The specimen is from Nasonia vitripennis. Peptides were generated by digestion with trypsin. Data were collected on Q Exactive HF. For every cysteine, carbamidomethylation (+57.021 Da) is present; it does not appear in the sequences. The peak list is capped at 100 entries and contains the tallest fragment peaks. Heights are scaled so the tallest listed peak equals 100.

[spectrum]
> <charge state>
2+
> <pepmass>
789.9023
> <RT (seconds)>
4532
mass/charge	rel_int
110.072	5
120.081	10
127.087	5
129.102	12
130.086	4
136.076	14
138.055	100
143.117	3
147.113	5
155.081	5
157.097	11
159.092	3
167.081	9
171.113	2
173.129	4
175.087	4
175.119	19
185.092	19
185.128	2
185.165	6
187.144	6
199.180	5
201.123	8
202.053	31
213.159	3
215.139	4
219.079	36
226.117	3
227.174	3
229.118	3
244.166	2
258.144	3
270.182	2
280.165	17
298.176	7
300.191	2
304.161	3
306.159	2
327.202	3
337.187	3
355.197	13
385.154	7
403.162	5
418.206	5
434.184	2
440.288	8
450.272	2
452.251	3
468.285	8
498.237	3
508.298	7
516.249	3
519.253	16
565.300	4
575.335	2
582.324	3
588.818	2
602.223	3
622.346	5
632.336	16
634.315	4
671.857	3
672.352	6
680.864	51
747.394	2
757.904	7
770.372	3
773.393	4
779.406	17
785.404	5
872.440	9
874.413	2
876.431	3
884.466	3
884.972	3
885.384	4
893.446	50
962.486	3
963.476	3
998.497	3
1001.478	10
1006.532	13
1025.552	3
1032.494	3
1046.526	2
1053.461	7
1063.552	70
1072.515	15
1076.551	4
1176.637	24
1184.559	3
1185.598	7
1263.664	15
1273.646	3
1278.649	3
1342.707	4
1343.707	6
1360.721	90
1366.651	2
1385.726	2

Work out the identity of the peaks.
| m/z | ion |
|---|---|
| 175.12 | y1 +R |
| 304.16 | y2 +E |
| 418.21 | y3 +N |
| 519.25 | y4 +T |
| 632.34 | y5 +L |
| 779.41 | y6 +F |
| 893.45 | y7 +N |
| 1006.53 | y8 +I |
| 1063.55 | y9 +G |
| 1176.64 | y10 +L |
| 588.82 | y10++ |
| 1263.66 | y11 +S |
| 1360.72 | y12 +P |
| 680.86 | y12++ |
| 219.08 | b2 +AM(ox) |
| 403.16 | b4 +PS |
| 516.25 | b5 +L |
| 1046.53 | y9-NH3 |
| 1342.71 | y12-H2O |
| 1343.71 | y12-NH3 |
| 671.86 | y12-H2O++ |
| 672.35 | y12-NH3++ |
| 155.08 | b2-CH4SO |
| 385.15 | b4-H2O |
| 452.25 | b5-CH4SO |
| 498.24 | b5-H2O |
| 757.90 | precursor-CH4SO++ |
| 143.12 | int LG-CO |
| 171.11 | int LG |
| 173.13 | int SL-CO |
| 187.14 | int LT-CO |
| 201.12 | int SL |
| 215.14 | int LT |
| 258.14 | int SLG |
| 280.17 | int PSL-H2O |
| 298.18 | int PSL |
| 355.20 | int PSLG |
| 582.32 | int PSLGIN |
| 120.08 | imm(F) |

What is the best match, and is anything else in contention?
AM(ox)PSLGINFLTNER
Estimated confidence: 99%
Likely also present: SPEQCPSVVSLLAESYNPHVR [z=3] - b2 185.09, y4 508.30, b5 602.22, y6 785.40, y7 872.44, y8 1001.48, y9 1072.52, b11 1184.56, y10 1185.60